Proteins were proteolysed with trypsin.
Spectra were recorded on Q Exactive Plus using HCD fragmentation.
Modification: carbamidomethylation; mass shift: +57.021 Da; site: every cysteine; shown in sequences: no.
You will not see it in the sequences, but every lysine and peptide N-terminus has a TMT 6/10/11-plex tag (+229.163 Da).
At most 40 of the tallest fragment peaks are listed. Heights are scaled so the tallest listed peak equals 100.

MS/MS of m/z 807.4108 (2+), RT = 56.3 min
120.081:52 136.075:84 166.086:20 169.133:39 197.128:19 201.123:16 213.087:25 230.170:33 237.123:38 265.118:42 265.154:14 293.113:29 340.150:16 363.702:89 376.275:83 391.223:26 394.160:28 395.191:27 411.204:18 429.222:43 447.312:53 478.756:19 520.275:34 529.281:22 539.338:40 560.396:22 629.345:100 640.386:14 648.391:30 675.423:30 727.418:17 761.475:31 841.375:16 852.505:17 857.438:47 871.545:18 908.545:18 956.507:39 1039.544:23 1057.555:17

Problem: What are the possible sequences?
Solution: DGLNPMVTYEVF (99%)

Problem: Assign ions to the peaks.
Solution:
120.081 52 immonium F
136.075 84 immonium Y
166.086 20 y1
169.133 39 ?
197.128 19 ?
201.123 16 ?
213.087 25 ?
230.170 33 tag ion
237.123 38 ?
265.118 42 ?
265.154 14 y2
293.113 29 ?
340.150 16 ?
363.702 89 ?
376.275 83 ?
391.223 26 ?
394.160 28 int. TYE
395.191 27 ?
411.204 18 ?
429.222 43 ?
447.312 53 ?
478.756 19 ?
520.275 34 ?
529.281 22 ?
539.338 40 ?
560.396 22 ?
629.345 100 b4
640.386 14 ?
648.391 30 ?
675.423 30 ?
727.418 17 ?
761.475 31 ?
841.375 16 ?
852.505 17 ?
857.438 47 b6
871.545 18 ?
908.545 18 ?
956.507 39 b7
1039.544 23 b8-H2O
1057.555 17 b8

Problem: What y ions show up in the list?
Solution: y1 and y2.